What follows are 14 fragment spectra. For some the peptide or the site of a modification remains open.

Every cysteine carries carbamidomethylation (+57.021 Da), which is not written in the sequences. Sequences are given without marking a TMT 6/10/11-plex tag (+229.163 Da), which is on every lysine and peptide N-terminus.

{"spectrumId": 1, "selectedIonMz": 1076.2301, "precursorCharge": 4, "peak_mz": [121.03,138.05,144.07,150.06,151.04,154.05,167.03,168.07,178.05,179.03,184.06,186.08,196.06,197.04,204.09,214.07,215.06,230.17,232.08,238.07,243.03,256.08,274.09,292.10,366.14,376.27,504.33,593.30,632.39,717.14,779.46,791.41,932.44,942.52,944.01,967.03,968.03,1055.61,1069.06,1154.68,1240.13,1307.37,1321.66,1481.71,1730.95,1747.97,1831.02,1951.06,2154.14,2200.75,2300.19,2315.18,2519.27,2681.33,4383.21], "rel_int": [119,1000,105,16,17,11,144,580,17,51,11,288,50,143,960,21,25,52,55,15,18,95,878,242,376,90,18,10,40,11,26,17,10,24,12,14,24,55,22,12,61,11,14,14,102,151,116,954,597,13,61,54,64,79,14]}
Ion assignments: 376.27 y1, 504.33 y2, 632.39 y3, 779.46 y4, 942.52 y5, 1055.61 y6, 1154.68 y7, 138.05 ox HexNAc fragment, 144.07 ox HexNAc fragment, 168.07 ox HexNAc-2H2O, 186.08 ox HexNAc-H2O, 204.09 ox HexNAc, 274.09 ox NeuAc-H2O, 292.10 ox NeuAc, 366.14 ox HexHexNAc, 1747.97 Y0, 1951.06 Y1, 2154.14 Y2, 2300.19 Y2+Fuc, 230.17 cleaved tag
Match: NYSVLYFQQK with an N-glycan of about 2554 Da, composition not settled (90%)

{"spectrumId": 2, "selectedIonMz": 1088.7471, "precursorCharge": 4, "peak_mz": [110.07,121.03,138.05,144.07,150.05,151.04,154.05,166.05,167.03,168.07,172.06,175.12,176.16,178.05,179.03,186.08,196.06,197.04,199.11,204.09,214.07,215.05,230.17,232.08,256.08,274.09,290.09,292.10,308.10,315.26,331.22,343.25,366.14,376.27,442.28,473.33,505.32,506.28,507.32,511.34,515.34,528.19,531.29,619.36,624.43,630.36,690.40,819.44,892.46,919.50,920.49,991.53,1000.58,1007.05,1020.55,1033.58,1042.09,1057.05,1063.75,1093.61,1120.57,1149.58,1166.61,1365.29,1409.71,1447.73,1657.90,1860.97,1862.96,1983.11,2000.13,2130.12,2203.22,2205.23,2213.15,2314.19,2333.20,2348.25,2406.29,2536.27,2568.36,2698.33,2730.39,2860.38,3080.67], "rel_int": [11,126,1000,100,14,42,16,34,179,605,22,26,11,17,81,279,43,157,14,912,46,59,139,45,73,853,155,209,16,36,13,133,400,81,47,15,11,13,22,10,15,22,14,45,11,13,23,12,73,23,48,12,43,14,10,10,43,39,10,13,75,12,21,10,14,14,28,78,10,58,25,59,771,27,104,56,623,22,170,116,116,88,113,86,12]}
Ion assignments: 376.27 y1, 505.32 y2, 619.36 y3, 690.40 y4, 819.44 y5, 920.49 y6, 1033.58 y7, 1657.90 y13, 343.25 b1, 511.34 b3, 624.43 b4, 315.26 a1, 138.05 ox HexNAc fragment, 144.07 ox HexNAc fragment, 168.07 ox HexNAc-2H2O, 186.08 ox HexNAc-H2O, 204.09 ox HexNAc, 274.09 ox NeuAc-H2O, 292.10 ox NeuAc, 366.14 ox HexHexNAc, 528.19 ox Hex2HexNAc, 1000.58 Y0++, 2000.13 Y0, 2203.22 Y1, 2406.29 Y2, 2568.36 Y3, 2730.39 Y4, 230.17 cleaved tag
Match: IPAINQTITEANEK plus an N-glycan near 2352 Da; its composition is open (90%)

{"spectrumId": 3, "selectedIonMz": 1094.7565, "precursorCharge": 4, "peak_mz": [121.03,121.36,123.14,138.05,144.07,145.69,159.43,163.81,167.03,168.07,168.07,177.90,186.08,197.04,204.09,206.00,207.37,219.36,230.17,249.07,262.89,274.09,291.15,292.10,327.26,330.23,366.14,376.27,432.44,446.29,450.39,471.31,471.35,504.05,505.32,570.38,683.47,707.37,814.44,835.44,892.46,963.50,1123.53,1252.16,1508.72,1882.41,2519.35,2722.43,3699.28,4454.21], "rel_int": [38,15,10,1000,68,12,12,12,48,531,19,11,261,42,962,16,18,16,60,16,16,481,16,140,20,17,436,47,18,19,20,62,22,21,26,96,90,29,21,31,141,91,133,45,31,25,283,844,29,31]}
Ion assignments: 376.27 y1, 505.32 y2, 707.37 y4, 835.44 y6, 892.46 y7, 963.50 y8, 1123.53 y9, 1508.72 y13, 471.31 b2, 570.38 b3, 683.47 b4, 330.23 a1, 138.05 ox HexNAc fragment, 144.07 ox HexNAc fragment, 168.07 ox HexNAc-2H2O, 186.08 ox HexNAc-H2O, 204.09 ox HexNAc, 274.09 ox NeuAc-H2O, 292.10 ox NeuAc, 366.14 ox HexHexNAc, 2519.35 Y0, 2722.43 Y1, 230.17 cleaved tag
Match: QLVLNLTGNTLCAGGASDEK carrying about 1857 Da of N-glycan of unsettled composition (90%)

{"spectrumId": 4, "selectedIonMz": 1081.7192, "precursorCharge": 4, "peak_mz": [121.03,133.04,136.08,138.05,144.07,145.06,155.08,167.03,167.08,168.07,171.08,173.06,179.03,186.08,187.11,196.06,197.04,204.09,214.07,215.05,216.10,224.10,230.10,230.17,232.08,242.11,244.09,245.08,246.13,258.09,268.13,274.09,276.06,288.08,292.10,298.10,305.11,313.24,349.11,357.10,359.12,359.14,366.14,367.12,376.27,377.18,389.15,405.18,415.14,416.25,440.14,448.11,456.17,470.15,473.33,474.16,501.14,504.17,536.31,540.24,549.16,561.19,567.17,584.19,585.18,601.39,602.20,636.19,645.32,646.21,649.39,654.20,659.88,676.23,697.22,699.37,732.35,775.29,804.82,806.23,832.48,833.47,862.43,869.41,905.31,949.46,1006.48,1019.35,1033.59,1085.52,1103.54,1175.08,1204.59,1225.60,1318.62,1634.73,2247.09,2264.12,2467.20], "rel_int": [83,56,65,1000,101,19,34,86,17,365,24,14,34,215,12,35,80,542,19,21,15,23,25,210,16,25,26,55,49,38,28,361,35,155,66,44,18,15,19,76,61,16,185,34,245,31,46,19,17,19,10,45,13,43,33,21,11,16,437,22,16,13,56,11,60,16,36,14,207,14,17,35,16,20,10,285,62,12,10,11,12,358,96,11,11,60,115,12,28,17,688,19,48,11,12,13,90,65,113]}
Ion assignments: 376.27 y1, 536.31 y2, 649.39 y3, 833.47 y5, 1033.59 y7, 416.25 b1, 645.32 b3, 732.35 b4, 138.05 ox HexNAc fragment, 144.07 ox HexNAc fragment, 168.07 ox HexNAc-2H2O, 186.08 ox HexNAc-H2O, 204.09 ox HexNAc, 274.09 ox NeuAc-H2O, 292.10 ox NeuAc, 366.14 ox HexHexNAc, 2264.12 Y0, 2467.20 Y1, 216.10 int(QS), 230.10 int(PC-CO), 258.09 int(PC), 133.04 C(cam) immonium, 230.17 cleaved tag
Match: WNDSPCNQSLPSICK plus an N-glycan near 2060 Da; its composition is open (90%)

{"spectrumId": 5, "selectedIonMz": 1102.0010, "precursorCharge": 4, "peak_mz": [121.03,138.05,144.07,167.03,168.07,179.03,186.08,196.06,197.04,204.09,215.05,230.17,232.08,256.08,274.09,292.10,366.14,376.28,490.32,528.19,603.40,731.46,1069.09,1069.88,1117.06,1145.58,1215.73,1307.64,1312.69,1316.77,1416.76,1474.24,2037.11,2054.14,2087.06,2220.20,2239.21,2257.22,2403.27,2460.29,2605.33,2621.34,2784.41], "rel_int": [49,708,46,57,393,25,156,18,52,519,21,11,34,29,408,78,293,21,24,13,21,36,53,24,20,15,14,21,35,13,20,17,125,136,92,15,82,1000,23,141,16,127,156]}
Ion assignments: 376.28 y1, 490.32 y2, 603.40 y3, 731.46 y4, 1215.73 y10, 1316.77 y11, 138.05 ox HexNAc fragment, 144.07 ox HexNAc fragment, 168.07 ox HexNAc-2H2O, 186.08 ox HexNAc-H2O, 204.09 ox HexNAc, 274.09 ox NeuAc-H2O, 292.10 ox NeuAc, 366.14 ox HexHexNAc, 528.19 ox Hex2HexNAc, 2054.14 Y0, 2257.22 Y1, 2403.27 Y1+Fuc, 2460.29 Y2, 2784.41 Y4, 230.17 cleaved tag
Match: EAGN[Glycan:HexNAc4Hex5Fuc1NeuAc2]HTSGAGLVQINK (90%)
Intensity explained: 82%; From protein: Cation-dependent mannose-6-phosphate receptor (M6PR, P20645); Residues the ladder does not order: E1-H5, S7-V12

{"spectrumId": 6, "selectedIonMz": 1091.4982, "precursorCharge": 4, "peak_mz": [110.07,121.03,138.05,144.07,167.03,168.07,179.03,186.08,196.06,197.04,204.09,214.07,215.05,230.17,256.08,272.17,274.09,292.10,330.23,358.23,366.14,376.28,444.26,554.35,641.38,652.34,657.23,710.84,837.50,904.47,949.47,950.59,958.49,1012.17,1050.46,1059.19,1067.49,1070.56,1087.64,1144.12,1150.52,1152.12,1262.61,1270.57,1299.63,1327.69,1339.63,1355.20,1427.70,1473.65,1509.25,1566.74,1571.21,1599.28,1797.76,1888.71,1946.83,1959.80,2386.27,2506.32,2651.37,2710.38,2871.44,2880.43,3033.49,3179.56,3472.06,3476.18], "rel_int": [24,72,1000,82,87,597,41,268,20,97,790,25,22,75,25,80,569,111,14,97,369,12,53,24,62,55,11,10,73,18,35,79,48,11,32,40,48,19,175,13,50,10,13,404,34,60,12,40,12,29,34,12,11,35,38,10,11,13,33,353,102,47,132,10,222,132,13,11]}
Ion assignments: 272.17 y2, 444.26 y4, 358.23 b1, 554.35 b3, 641.38 b4, 837.50 b6, 950.59 b7, 1087.64 b8, 330.23 a1, 138.05 ox HexNAc fragment, 144.07 ox HexNAc fragment, 168.07 ox HexNAc-2H2O, 186.08 ox HexNAc-H2O, 204.09 ox HexNAc, 274.09 ox NeuAc-H2O, 292.10 ox NeuAc, 366.14 ox HexHexNAc, 657.23 ox HexHexNAcNeuAc, 1152.12 Y0++, 1355.20 Y2++, 2506.32 Y1, 2871.44 Y3, 3033.49 Y4, 110.07 H immonium, 230.17 cleaved tag
Match: QPVSPVIHPPVSYNDTAPR with an N-glycan of about 2060 Da, composition not settled (90%)

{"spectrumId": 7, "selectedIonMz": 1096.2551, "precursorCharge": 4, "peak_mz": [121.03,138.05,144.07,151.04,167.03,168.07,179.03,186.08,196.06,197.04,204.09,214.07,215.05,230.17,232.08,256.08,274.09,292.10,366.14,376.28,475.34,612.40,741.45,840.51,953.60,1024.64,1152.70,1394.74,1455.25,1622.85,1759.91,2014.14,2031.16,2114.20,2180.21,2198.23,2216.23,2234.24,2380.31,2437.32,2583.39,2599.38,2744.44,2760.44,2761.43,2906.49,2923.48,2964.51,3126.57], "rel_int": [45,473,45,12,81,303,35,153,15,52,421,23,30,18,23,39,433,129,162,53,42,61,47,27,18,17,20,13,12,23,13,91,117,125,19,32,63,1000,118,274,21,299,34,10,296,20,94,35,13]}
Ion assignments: 376.28 y1, 475.34 y2, 612.40 y3, 741.45 y4, 840.51 y5, 953.60 y6, 1024.64 y7, 1152.70 y8, 138.05 ox HexNAc fragment, 144.07 ox HexNAc fragment, 168.07 ox HexNAc-2H2O, 186.08 ox HexNAc-H2O, 204.09 ox HexNAc, 274.09 ox NeuAc-H2O, 292.10 ox NeuAc, 366.14 ox HexHexNAc, 2031.16 Y0, 2234.24 Y1, 2380.31 Y1+Fuc, 2437.32 Y2, 2583.39 Y2+Fuc, 2599.38 Y3, 2761.43 Y4, 2923.48 Y5, 230.17 cleaved tag
Match: TN[Glycan:HexNAc4Hex5Fuc1NeuAc2]STFVQALVEHVK (90%)
Intensity explained: 84%; From protein: Prosaposin (PSAP, P07602); Residues the ladder does not order: T1-V6

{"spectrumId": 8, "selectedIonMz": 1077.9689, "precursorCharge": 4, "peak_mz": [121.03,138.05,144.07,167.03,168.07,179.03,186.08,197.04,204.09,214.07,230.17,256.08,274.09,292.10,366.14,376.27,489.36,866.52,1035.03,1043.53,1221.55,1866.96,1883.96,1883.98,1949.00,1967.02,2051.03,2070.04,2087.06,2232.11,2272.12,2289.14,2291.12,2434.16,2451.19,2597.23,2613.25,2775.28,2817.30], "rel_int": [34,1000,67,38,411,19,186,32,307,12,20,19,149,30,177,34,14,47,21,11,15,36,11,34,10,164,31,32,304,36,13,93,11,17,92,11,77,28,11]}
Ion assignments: 376.27 y1, 489.36 y2, 866.52 y5, 138.05 ox HexNAc fragment, 144.07 ox HexNAc fragment, 168.07 ox HexNAc-2H2O, 186.08 ox HexNAc-H2O, 204.09 ox HexNAc, 274.09 ox NeuAc-H2O, 292.10 ox NeuAc, 366.14 ox HexHexNAc, 1883.98 Y0, 2087.06 Y1, 230.17 cleaved tag
Match: NDRNSSDETFLK carrying about 2425 Da of N-glycan of unsettled composition (90%)

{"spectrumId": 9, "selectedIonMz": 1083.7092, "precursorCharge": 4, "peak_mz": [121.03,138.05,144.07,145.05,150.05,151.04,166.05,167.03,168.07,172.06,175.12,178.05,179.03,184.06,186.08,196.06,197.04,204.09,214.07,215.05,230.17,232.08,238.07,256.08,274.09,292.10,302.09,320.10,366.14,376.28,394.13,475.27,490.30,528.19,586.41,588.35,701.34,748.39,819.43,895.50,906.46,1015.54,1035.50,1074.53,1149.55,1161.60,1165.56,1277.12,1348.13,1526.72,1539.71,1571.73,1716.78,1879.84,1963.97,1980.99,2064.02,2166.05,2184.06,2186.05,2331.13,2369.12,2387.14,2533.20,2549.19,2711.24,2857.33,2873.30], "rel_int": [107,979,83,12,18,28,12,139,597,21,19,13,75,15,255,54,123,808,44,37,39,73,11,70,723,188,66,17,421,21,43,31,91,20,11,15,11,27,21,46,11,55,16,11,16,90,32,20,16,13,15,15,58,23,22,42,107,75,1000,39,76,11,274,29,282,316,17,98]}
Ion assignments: 175.12 y1, 490.30 y4, 475.27 b3, 588.35 b4, 748.39 b5, 819.43 b6, 906.46 b7, 1035.50 b8, 1149.55 b9, 138.05 ox HexNAc fragment, 144.07 ox HexNAc fragment, 168.07 ox HexNAc-2H2O, 186.08 ox HexNAc-H2O, 204.09 ox HexNAc, 274.09 ox NeuAc-H2O, 292.10 ox NeuAc, 366.14 ox HexHexNAc, 528.19 ox Hex2HexNAc, 1165.56 Y1+Fuc++, 1980.99 Y0, 2184.06 Y1, 2387.14 Y2, 2533.20 Y2+Fuc, 2549.19 Y3, 2711.24 Y4, 2873.30 Y5, 230.17 cleaved tag
Match: TGSICASENIN[Glycan:HexNAc4Hex5Fuc1NeuAc2]DTLTR (90%)
Intensity explained: 79%; From protein: FRAS1-related extracellular matrix protein 2 (FREM2, Q5SZK8); Residues the ladder does not order: T1-S3, I10-D12, T13-T15

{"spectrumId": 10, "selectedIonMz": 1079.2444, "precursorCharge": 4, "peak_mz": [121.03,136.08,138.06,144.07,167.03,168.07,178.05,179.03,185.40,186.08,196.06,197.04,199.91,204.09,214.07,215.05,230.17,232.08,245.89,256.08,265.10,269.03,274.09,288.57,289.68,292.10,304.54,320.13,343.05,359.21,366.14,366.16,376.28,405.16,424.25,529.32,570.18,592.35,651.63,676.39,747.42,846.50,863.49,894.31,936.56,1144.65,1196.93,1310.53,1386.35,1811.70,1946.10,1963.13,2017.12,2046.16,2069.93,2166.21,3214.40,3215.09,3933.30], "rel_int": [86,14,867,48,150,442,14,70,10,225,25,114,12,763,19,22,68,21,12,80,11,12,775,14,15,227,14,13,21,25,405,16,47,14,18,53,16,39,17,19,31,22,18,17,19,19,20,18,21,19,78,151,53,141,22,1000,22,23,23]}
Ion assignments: 376.28 y1, 592.35 y3, 359.21 b1, 529.32 b3, 676.39 b4, 747.42 b5, 846.50 b6, 1144.65 b9, 138.06 ox HexNAc fragment, 144.07 ox HexNAc fragment, 168.07 ox HexNAc-2H2O, 186.08 ox HexNAc-H2O, 204.09 ox HexNAc, 366.14 ox HexHexNAc, 1963.13 Y0, 2166.21 Y1, 230.17 cleaved tag
Match: EAVFAVNALNISEK with an N-glycan of about 2351 Da, composition not settled (90%)

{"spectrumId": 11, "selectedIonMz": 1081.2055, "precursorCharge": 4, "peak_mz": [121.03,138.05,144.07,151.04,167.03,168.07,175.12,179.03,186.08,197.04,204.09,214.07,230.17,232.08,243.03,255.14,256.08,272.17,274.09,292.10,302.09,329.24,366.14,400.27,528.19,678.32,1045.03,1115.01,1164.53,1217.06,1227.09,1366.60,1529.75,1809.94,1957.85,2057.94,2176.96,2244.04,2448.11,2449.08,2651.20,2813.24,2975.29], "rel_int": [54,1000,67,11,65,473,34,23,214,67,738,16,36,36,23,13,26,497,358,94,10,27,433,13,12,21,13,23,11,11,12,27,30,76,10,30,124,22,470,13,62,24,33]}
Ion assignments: 175.12 y1, 272.17 y2, 678.32 y5, 1366.60 y11, 329.24 b1, 400.27 b2, 255.14 y2-NH3, 138.05 ox HexNAc fragment, 144.07 ox HexNAc fragment, 168.07 ox HexNAc-2H2O, 186.08 ox HexNAc-H2O, 204.09 ox HexNAc, 366.14 ox HexHexNAc, 528.19 ox Hex2HexNAc, 2448.11 Y1, 2651.20 Y2, 2813.24 Y3, 2975.29 Y4, 230.17 cleaved tag
Match: VAYSNDSANWTEYQDPR with an N-glycan of about 2077 Da, composition not settled (90%)

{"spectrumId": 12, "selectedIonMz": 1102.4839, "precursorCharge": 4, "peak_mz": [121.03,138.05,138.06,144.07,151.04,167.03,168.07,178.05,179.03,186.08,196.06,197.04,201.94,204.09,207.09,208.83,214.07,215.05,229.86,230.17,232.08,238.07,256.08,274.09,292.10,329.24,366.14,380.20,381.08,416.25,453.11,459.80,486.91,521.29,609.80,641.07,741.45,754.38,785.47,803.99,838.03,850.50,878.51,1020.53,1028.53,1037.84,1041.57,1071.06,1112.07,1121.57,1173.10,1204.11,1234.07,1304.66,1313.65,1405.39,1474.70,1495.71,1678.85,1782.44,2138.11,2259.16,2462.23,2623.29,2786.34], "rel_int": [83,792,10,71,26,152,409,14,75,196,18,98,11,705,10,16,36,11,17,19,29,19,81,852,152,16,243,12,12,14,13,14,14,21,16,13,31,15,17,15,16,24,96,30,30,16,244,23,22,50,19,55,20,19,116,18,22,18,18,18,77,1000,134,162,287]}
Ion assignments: 329.24 b1, 741.45 b5, 878.51 b6, 1041.57 b7, 521.29 b7++, 850.50 a6, 138.05 ox HexNAc fragment, 144.07 ox HexNAc fragment, 168.07 ox HexNAc-2H2O, 186.08 ox HexNAc-H2O, 204.09 ox HexNAc, 366.14 ox HexHexNAc, 1028.53 Y0++, 1474.70 Y5++, 2259.16 Y1, 2462.23 Y2, 2786.34 Y4, 230.17 cleaved tag
Match: VQQVGHYPPANSSLSSR plus an N-glycan near 2351 Da; its composition is open (90%)

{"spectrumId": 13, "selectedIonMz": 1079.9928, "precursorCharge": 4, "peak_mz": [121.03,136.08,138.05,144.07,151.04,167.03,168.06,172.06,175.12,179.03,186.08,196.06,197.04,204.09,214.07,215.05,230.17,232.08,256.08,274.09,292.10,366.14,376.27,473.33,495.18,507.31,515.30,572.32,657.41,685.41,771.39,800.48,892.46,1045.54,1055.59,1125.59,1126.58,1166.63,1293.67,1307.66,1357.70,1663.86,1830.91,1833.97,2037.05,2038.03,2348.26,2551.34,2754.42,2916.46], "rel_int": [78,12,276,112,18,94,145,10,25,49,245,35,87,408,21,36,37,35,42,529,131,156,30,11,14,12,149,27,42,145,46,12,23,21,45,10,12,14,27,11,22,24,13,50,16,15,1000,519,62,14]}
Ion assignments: no ion series assigned
Match: not identified

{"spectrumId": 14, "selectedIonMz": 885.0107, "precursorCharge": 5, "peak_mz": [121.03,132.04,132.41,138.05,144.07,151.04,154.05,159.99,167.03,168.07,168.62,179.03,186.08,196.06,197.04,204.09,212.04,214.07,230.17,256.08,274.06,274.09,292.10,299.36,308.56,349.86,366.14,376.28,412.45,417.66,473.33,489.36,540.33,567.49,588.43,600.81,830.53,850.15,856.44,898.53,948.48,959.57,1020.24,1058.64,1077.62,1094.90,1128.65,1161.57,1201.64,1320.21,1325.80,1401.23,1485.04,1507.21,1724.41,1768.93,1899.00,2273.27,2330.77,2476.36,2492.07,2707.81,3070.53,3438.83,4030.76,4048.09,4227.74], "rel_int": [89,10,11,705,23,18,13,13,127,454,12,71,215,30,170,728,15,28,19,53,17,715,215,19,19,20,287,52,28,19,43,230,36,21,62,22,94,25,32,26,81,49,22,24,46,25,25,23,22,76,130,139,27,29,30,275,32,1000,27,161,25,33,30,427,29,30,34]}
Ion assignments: 376.28 y1, 489.36 y2, 588.43 y3, 830.53 y6, 959.57 y7, 1058.64 y8, 1325.80 y11, 138.05 ox HexNAc fragment, 144.07 ox HexNAc fragment, 168.07 ox HexNAc-2H2O, 186.08 ox HexNAc-H2O, 204.09 ox HexNAc, 366.14 ox HexHexNAc, 2273.27 Y1, 2476.36 Y2, 230.17 cleaved tag
Match: ANTTQPGIVEGGQVLK plus an N-glycan near 2351 Da; its composition is open (90%)

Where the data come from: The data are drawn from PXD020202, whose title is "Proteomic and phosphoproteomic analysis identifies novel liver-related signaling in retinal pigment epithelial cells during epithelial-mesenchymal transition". Biological source: Homo sapiens. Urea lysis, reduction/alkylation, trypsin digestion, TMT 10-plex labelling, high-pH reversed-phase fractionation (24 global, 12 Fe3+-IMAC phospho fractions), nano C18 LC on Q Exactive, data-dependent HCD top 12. The proteins had been digested by trypsin. Instrument: Q Exactive. Processing: isotope clusters collapsed and converted to charge 1; other peaks left as measured.